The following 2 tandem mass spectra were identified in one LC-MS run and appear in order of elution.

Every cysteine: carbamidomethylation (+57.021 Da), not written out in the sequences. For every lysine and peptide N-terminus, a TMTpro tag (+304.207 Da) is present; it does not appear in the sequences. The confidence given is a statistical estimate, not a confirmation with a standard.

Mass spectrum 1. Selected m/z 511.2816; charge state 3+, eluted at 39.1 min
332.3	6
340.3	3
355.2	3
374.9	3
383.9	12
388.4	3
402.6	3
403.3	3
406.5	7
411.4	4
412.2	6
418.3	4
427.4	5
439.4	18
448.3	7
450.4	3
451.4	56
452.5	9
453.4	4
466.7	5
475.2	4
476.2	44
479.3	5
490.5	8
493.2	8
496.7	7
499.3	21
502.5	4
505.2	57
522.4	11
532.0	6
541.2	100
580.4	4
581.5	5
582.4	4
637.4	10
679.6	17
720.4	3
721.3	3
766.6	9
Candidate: TCLSEDAK [almost certain]
Peak annotations: 451.4: y1; 522.4: y2; 637.4: y3; 427.4: y5(2+); 679.6: b3; 541.2: b7(2+); 439.4: b5-18(2+); 383.9: y4(2+) or b4(2+); 766.6: y4 or b4; 452.5: y1 iso1

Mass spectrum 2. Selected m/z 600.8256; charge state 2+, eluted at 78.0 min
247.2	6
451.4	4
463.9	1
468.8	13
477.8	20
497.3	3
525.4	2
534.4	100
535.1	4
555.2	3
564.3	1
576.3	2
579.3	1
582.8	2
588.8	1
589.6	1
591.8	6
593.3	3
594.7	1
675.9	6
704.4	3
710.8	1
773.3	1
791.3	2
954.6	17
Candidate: GTLQSYLD [highly likely]
Peak annotations: 247.2: y2; 497.3: y4; 704.4: b4; 954.6: b6; 591.8: parent-18(2+)

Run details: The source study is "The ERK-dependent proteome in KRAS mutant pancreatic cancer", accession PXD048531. Organism(s): Homo sapiens. The sample: material: cultured cells; health: pancreatic ductal adenocarcinoma (KRAS mutant); extract: total peptides (global proteome); multiplexed conditions: SCH772984 1 uM vs vehicle (DMSO), 1 h and 24 h; fraction: 16. The protease here was trypsin. Data were collected with CID fragmentation on Orbitrap Fusion Lumos. Low-resolution MS/MS; allow 0.5 m/z on fragment masses.